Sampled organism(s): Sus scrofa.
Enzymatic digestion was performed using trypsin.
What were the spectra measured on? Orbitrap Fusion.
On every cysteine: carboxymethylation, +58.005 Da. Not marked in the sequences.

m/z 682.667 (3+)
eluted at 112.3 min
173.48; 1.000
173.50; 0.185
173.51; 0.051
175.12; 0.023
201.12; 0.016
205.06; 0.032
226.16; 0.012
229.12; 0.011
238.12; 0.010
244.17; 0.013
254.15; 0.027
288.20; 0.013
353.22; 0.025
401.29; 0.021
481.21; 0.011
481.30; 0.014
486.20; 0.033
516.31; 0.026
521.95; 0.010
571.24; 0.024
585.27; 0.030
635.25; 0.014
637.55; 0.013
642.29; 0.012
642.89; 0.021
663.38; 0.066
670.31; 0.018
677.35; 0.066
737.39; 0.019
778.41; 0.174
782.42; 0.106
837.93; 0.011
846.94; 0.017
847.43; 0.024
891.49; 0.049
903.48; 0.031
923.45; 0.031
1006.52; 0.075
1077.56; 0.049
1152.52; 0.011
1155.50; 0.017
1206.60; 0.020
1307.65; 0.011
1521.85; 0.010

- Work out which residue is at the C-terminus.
  The residue is arginine (R).

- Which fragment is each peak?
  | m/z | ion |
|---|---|
| 175.12 | y1 +R |
| 288.20 | y2 +I |
| 401.29 | y3 +I |
| 516.31 | y4 +D |
| 663.38 | y5 +F |
| 778.41 | y6 +D |
| 891.49 | y7 +I |
| 1006.52 | y8 +D |
| 1077.56 | y9 +A |
| 1206.60 | y10 +E |
| 1307.65 | y11 +T |
| 486.20 | b5 |
| 585.27 | b6 +V |
| 642.29 | b7 +G |
| 1155.50 | b12 |
| 205.06 | a2 |
| 254.15 | int(PGV) |
| 353.22 | int(PGVV) |

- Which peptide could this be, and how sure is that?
  CAPGVVGPTEADIDFDIIR (99%)

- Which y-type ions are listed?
  y1, y2, y3, y4, y5, y6, y7, y8, y9, y10 and y11.

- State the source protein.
  Filamin A (FLNA, A0A287AW81), residues 810 to 828 (other genes whose proteins hold it: 15).